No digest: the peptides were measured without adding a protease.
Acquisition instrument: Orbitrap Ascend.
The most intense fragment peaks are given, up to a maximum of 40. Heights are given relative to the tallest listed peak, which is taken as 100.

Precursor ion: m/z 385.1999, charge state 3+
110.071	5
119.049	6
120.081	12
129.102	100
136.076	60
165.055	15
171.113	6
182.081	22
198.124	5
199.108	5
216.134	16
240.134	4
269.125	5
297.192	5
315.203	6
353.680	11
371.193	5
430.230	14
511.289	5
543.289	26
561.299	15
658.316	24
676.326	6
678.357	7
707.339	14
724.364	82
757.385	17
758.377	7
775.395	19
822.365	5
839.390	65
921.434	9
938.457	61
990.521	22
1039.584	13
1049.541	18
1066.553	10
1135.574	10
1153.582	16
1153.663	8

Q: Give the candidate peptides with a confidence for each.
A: SKVDEREKY 99%

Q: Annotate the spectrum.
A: y1 (182.081), y5 (724.364), y6 (839.390), y7 (938.457), y8 (1066.553), b2 (216.134), b3 (315.203), b4 (430.230), y5-NH3 (707.339), y5-H2O++ (353.680), y6-NH3 (822.365), y7-NH3 (921.434), b2-H2O (198.124), b2-NH3 (199.108), b3-H2O (297.192), prec (1153.582), int. EREK (543.289), imm Y (136.076)

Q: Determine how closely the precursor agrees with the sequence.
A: We calculate m/z 385.1998, so the error is +0.3 ppm.